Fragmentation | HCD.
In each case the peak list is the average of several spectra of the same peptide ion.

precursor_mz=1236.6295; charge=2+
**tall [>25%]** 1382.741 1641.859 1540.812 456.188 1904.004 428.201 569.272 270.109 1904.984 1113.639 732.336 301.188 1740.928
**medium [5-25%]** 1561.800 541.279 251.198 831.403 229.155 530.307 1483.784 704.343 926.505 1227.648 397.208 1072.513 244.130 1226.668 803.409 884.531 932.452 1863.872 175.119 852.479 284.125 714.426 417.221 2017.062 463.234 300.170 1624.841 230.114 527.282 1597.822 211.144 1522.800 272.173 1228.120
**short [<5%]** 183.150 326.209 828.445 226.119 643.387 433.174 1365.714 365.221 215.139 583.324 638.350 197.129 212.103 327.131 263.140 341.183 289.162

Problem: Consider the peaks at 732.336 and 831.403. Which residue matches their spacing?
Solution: The observed gap, 99.067, agrees with the residue mass of valine (V), 99.068.

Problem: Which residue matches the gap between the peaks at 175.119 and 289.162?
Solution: Spacing 114.043 -> asparagine (N), residue mass 114.043.

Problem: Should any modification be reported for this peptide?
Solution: Negative.

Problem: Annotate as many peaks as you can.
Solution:
175.119  y1 +R
289.162  y2 +N
417.221  y3 +Q
530.307  y4 +L
643.387  y5 +I
714.426  y6 +A
884.531  y8 +GL
1113.639  y11 +SAA
1382.741  y14 +PGD
1483.784  y15 +T
1540.812  y16 +G
1641.859  y17 +T
1740.928  y18 +V
1904.004  y19 +Y
2017.062  y20 +I
270.109  b3 +PGD
456.188  b4 +W
569.272  b5 +I
732.336  b6 +Y
831.403  b7 +V
932.452  b8 +T
1365.714  y14-NH3
1522.800  y16-H2O
1624.841  y17-NH3
1072.513  b10-H2O
541.279  a5
704.343  a6
803.409  a7
1228.120  p-NH3++
212.103  SAA-H2O internal
230.114  SAA internal
263.140  YV internal
272.173  WI-CO internal
300.170  WI internal
463.234  WIY internal
1904.984  y19 M+1

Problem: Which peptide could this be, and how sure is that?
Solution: PGDWIYVTGTPGDSAAGLAILQNR
Assignment confidence: 0.99
Other candidates: none

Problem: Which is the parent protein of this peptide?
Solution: Thiamine-monophosphate kinase (thiL, P0AGG0), residues 151 to 174.

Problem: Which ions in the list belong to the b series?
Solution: b3, b4, b5, b6, b7 and b8.

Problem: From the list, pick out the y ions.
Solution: y1, y2, y3, y4, y5, y6, y8, y11, y14, y15, y16, y17, y18, y19 and y20.

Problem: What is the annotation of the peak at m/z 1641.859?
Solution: That's y17 at m/z 1641.859, in other words the last 17 residues (TGTPGDSAAGLAILQNR), charge 1+.